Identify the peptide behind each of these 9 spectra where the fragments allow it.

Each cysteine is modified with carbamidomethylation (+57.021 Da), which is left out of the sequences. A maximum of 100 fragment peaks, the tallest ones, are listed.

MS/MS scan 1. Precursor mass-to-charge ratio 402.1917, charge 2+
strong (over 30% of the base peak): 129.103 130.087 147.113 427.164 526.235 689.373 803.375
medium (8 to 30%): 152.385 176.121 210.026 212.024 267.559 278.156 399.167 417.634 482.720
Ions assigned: no ion series assigned
Proposed peptide: no peptide assigned

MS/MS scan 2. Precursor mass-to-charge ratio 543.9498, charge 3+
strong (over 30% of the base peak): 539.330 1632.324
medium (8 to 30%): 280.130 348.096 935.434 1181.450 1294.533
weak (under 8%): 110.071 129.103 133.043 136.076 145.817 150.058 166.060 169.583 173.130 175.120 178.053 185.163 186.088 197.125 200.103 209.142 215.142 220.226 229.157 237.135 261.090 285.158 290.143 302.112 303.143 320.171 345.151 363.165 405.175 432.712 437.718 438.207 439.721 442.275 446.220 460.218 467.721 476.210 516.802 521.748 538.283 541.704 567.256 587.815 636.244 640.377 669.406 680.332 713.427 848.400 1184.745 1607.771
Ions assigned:
imm(H)	110.071
y1	175.120
b4	438.207
y4	442.275
b9++	460.218
prec-NH3+++	538.283
y5	539.330
y12-H2O++	587.815
y6	640.377
b8	848.400
Proposed peptide: VSHNPPSEAATPPVAR
Reliability: 0.90
Mass error: +0.3 ppm | Bonds covered: 7 of 15

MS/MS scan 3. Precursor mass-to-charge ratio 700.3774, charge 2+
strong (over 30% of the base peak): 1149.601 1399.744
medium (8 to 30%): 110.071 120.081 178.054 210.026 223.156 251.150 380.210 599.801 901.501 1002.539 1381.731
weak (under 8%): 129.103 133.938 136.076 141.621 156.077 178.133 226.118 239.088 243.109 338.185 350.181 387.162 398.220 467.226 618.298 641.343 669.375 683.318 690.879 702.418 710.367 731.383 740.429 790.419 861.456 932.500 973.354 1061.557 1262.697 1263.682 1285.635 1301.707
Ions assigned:
imm(H)	110.071
imm(F)	120.081
a2	223.156
b2	251.150
b3-H2O	380.210
int GTNN	387.162
b3	398.220
y6	618.298
b6	669.375
y7	731.383
y10	1002.539
y11	1149.601
y12	1262.697
prec	1399.744
Proposed peptide: HLFTGLIGGTNNR
Reliability: 0.99
Mass error: +2.5 ppm | Bonds covered: 5 of 12

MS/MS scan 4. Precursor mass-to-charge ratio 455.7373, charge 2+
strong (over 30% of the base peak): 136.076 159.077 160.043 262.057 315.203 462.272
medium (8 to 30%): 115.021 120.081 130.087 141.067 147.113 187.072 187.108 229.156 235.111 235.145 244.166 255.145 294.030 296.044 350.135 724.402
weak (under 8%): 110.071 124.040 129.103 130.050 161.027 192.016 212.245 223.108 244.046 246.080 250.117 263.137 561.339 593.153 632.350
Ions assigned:
imm(F)	120.081
y1-H2O	129.103
y1-NH3	130.087
imm(Y)	136.076
y1	147.113
a2	159.077
b2	187.072
int YV-CO	235.145
int YV	263.137
y3	315.203
b3	350.135
y4	462.272
y5	561.339
y6	724.402
Proposed peptide: GEYVFPAK
Reliability: 0.99
Mass error: +0.5 ppm | Bonds covered: 5 of 7

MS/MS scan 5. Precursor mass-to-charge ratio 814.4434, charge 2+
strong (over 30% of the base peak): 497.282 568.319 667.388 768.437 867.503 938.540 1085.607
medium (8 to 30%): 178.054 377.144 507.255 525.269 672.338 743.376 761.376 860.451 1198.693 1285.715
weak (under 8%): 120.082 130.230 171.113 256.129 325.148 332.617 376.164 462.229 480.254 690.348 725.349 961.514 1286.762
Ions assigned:
imm(F)	120.082
int AV	171.113
int GPT	256.129
b4-H2O	325.148
y5-NH3	480.254
y5	497.282
b6-H2O	525.269
y6	568.319
y7	667.388
b7-H2O	672.338
b7	690.348
b8-H2O	743.376
b8	761.376
y8	768.437
b9	860.451
y9	867.503
y10	938.540
y11	1085.607
y12	1198.693
y13	1285.715
Proposed peptide: SGPTSLFAVTVAPPGAR
Reliability: 0.99
Mass error: -0.4 ppm | Bonds covered: 9 of 16

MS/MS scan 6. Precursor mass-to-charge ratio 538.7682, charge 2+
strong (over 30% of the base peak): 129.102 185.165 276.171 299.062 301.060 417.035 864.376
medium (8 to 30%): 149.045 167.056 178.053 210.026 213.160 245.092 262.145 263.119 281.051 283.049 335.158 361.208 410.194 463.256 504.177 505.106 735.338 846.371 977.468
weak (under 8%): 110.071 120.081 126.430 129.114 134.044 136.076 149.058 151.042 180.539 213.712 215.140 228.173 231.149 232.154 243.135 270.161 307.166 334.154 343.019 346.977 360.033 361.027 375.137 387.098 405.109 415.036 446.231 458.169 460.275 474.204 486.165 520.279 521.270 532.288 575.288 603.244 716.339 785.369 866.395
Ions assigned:
y1	134.044
a2	185.165
b2	213.160
y2	262.145
y3	361.208
int ECD-H2O	387.098
int ECD	405.109
y4	460.275
int CDVV	474.204
int ECDV	504.177
b6	716.339
y6	735.338
y7-H2O	846.371
y7	864.376
y8	977.468
Proposed peptide: VIECDVVKD
Reliability: 0.99
Mass error: -0.1 ppm | Bonds covered: 7 of 8

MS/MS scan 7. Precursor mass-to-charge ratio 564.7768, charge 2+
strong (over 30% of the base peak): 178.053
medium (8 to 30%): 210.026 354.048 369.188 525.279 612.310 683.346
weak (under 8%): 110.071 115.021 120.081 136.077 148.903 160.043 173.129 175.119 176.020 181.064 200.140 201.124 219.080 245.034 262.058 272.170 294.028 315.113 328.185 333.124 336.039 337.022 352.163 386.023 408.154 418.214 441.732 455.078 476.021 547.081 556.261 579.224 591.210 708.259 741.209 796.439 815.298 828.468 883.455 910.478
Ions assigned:
y1	175.119
b2	219.080
b3-H2O	315.113
b3	333.124
y3-NH3	352.163
y3	369.188
y5	525.279
prec-NH3++	556.261
y6	612.310
y7	683.346
y8	796.439
y9	910.478
Proposed peptide: MSNLASGVPD[-18.0106]R
Reliability: 0.90
Mass error: -0.3 ppm | Bonds covered: 7 of 10

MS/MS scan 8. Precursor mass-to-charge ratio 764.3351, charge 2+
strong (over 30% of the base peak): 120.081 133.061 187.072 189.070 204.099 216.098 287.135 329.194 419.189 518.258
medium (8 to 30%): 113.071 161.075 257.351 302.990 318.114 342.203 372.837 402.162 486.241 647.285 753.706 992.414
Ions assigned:
imm(F)	120.081
y1	133.061
a2	161.075
y2-NH3	187.072
b2	189.070
y2	204.099
int SQ	216.098
int SQA	287.135
b3	318.114
y4-NH3	402.162
y4	419.189
y5	518.258
b9-H2O	992.414
Proposed peptide: GMESLEDTFVSQAN
Reliability: 0.90
Mass error: -0.2 ppm | Bonds covered: 6 of 13

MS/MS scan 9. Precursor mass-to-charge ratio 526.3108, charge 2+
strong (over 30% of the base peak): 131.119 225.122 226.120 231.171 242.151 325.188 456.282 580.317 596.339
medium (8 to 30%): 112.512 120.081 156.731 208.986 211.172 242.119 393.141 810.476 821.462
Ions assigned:
b2-NH3	225.122
int QP	226.120
y2	231.171
b2	242.151
int PQV	325.188
y4	456.282
b6	596.339
y8	810.476
b8	821.462
Proposed peptide: LQPGSLPQVL
Reliability: 0.70

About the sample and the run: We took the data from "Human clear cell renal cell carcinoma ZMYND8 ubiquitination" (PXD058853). The biological material was derived from Homo sapiens. Protease: trypsin. Acquisition was done on LTQ Orbitrap Elite. Multiply charged fragments may be listed at their singly charged m/z, since the data were charge-deconvoluted.